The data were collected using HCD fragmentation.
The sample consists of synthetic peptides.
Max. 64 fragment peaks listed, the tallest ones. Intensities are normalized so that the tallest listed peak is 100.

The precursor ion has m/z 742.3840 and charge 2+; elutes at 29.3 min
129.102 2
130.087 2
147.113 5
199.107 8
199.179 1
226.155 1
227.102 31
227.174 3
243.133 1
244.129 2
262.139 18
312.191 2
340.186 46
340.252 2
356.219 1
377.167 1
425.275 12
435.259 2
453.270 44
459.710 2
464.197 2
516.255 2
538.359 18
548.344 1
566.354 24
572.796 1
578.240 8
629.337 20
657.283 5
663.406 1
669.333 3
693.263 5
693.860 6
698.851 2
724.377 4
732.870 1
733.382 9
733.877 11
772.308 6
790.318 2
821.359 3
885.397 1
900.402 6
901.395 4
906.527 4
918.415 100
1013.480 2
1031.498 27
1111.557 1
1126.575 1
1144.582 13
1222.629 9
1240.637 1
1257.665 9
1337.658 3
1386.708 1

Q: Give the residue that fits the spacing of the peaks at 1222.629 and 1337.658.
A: Gap 115.029: aspartate (D), residue mass 115.027.

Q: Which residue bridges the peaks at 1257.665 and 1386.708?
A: Gap of 129.043 observed, consistent with residue mass 129.043 for glutamate (E).

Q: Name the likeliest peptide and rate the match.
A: PELLLPKDNSDDK
Reliability: 0.99
Close rivals: none

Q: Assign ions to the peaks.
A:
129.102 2 y1-H2O
130.087 2 y1-NH3
147.113 5 y1
199.107 8 a2
199.179 1 internal LL-CO
226.155 1 internal PK
227.102 31 b2
227.174 3 internal LL
243.133 1 internal EL
244.129 2 y2-H2O
262.139 18 y2
312.191 2 a3
340.186 46 b3
340.252 2 unknown
356.219 1 internal ELL
377.167 1 y3
425.275 12 a4
435.259 2 b4-H2O
453.270 44 b4
459.710 2 y8(2+)
464.197 2 y4
516.255 2 y9(2+)
538.359 18 a5
548.344 1 b5-H2O
566.354 24 b5
572.796 1 y10(2+)
578.240 8 y5
629.337 20 y11(2+)
657.283 5 internal PKDNSD
663.406 1 b6
669.333 3 b12(2+)
693.263 5 y6
693.860 6 y12(2+)
698.851 2 unknown
724.377 4 unknown
732.870 1 unknown
733.382 9 prec-H2O(2+)
733.877 11 prec-NH3(2+)
772.308 6 unknown
790.318 2 unknown
821.359 3 y7
885.397 1 unknown
900.402 6 y8-H2O
901.395 4 y8-NH3
906.527 4 b8
918.415 100 y8
1013.480 2 y9-H2O
1031.498 27 y9
1111.557 1 unknown
1126.575 1 y10-H2O
1144.582 13 y10
1222.629 9 b11
1240.637 1 y11-NH3
1257.665 9 y11
1337.658 3 b12
1386.708 1 y12

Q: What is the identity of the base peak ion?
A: That's y8 at m/z 918.415, in other words the last 8 residues (PKDNSDDK), charge 1+.

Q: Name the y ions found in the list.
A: y1, y2, y3, y4, y5, y6, y7, y8, y9, y10, y11 and y12.